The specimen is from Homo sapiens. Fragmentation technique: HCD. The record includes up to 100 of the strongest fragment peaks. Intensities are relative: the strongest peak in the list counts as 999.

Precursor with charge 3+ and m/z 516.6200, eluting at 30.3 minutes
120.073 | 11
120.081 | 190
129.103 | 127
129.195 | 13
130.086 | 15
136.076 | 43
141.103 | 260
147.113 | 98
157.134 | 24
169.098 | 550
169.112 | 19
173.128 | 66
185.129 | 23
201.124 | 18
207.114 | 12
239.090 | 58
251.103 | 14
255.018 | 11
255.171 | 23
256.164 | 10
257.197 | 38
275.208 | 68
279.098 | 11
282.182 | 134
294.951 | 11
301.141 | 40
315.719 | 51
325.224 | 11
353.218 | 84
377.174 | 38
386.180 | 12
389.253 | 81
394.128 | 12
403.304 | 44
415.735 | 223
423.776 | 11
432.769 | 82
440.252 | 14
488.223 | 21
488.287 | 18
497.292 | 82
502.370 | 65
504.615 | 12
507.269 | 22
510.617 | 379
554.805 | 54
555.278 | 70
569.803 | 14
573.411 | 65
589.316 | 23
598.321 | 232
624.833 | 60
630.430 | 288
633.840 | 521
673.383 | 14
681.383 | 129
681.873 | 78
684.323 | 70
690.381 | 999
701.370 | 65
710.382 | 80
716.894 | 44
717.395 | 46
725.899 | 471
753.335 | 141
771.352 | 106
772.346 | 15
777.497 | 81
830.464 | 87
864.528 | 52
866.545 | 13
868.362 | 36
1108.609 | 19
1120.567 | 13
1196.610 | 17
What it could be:
1. PAIASDESFGAVKKK	99%
Mods: none
Chemical formula: C69H114N18O22
Backbone bonds with an ion: 14 of 14
From protein: NAD kinase (NADK, O95544)
Location: 146-160
Taxon: Homo sapiens
Neutral mass: 1546.838 Da
Order taken from the database: none
Peak annotations:
- 690.381: y13++
- 169.098: b2
- 633.840: y12++
- 725.899: y14++
- 510.617: prec-H2O+++
- 630.430: y6
- 141.103: a2
- 598.321: y11++
- 120.081: Imm-F
- 753.335: b8-H2O
- 282.182: b3
- 681.383: y13-H2O++
- 129.103: y1-H2O
- 771.352: b8
- 147.113: y1
- 353.218: b4
- 432.769: y8++
- 497.292: y9++
- 389.253: y7++
- 777.497: y7
- 681.873: y13-NH3++
- 555.278: b6
- 684.323: b7
- 275.208: y2
- 573.411: y5
- 701.370: b14++
- 502.370: y4
- 624.833: y12-H2O++
- 554.805: y10++
- 864.528: y8
- 315.719: y6++
- 717.395: y14-H2O++ M+1
- 716.894: y14-H2O++
- 403.304: y3
- 257.197: y2-H2O
- 157.134: internal-AI-CO
- 589.316: y11-H2O++
- 185.129: internal-AI
- 1108.609: y10
- 488.287: y9-H2O++
- 130.086: y1-NH3
- 440.252: b5
- 325.224: a4
- 256.164: internal-AIA